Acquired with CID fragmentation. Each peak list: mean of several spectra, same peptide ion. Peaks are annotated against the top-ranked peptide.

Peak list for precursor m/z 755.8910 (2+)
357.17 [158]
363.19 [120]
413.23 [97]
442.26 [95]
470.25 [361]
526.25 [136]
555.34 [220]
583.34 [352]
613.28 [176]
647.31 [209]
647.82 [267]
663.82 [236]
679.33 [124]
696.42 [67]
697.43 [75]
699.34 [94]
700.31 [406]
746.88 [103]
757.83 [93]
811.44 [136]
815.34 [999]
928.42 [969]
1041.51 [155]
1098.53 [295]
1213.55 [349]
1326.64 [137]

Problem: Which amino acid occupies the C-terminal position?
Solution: Arginine [R].

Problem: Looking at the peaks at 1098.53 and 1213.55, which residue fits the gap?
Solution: The residue matching the gap of 115.02 is aspartate (D), residue mass 115.03.

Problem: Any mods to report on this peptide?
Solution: No modification to report.

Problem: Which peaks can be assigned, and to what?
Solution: 363.19 y3+, 526.25 y4+, 613.28 y5+, 700.31 y6+, 815.34 y7+, 928.42 y8+, 1041.51 y9+, 1098.53 y10+, 1213.55 y11+, 1326.64 y12+, 663.82 y12++, 699.34 y13++, 413.23 b4+, 470.25 b5+, 583.34 b6+, 696.42 b7+, 811.44 b8+, 442.26 a5+, 555.34 a6+, 746.88 parent-H2O++, 357.17 internal-ALDG

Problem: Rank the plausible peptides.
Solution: IALDGLLDSSYSTR
Estimated probability: 99%
Other candidates: -

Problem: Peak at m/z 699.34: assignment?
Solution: At m/z 699.34 the ion is y13++, which denotes the last 13 residues (ALDGLLDSSYSTR), charge 2+.

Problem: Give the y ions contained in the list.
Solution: y3, y4, y5, y6, y7, y8, y9, y10, y11, y12 and y13.

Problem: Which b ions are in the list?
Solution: b4, b5, b6, b7 and b8.

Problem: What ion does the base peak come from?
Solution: Assignment for m/z 815.34: y7+, i.e. the last 7 residues (DSSYSTR), charge 1+.